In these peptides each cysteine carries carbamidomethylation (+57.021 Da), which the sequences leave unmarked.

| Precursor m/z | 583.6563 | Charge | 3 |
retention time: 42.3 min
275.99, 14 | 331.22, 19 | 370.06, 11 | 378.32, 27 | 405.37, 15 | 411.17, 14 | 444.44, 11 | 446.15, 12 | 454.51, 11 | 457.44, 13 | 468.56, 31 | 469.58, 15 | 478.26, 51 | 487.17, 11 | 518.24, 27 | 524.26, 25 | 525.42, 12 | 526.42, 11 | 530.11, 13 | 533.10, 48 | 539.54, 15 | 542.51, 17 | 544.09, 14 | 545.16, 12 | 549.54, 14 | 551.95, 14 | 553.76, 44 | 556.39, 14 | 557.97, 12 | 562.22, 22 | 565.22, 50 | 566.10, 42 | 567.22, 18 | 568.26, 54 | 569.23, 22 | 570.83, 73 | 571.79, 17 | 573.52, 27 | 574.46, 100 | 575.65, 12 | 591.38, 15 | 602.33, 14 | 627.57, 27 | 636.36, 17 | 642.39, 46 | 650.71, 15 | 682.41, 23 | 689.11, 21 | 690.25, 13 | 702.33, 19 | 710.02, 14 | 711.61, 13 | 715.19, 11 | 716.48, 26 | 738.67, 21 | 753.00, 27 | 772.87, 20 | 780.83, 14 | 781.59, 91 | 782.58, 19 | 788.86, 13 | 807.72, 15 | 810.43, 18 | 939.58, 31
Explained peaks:
570.83  b11-H2O++
568.26  y10++
478.26  y4
524.26  y9++
738.67  y13++ or b14++
689.11  y12++
702.33  b7
331.22  y3
636.36  b12++
591.38  y5
710.02  b13++
788.86  y14++
Ranking:
#1 TATVELSKDNVIFGVR - 0.99
Chemical formula: C77H129N21O25 | Backbone bonds with an ion: 7 of 15 | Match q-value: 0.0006 | Measured neutral mass: 1747.947 Da | Order not fixed by the main ion series: T1-A2, T3-V4, E5-L6, K8-V11, G14-R16

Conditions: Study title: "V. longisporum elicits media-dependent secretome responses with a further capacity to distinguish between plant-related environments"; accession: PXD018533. The specimen is from Verticillium longisporum. Sample details: strain: Vl43; material: culture supernatant (exoproteome); medium: simulated xylem medium; time: 4 days in test medium after 4 days pre-culture. Enzyme: trypsin. The instrument in this experiment was LTQ Orbitrap Velos; ions were fragmented by CID. Fragment masses are of low resolution, good to about 0.5 m/z.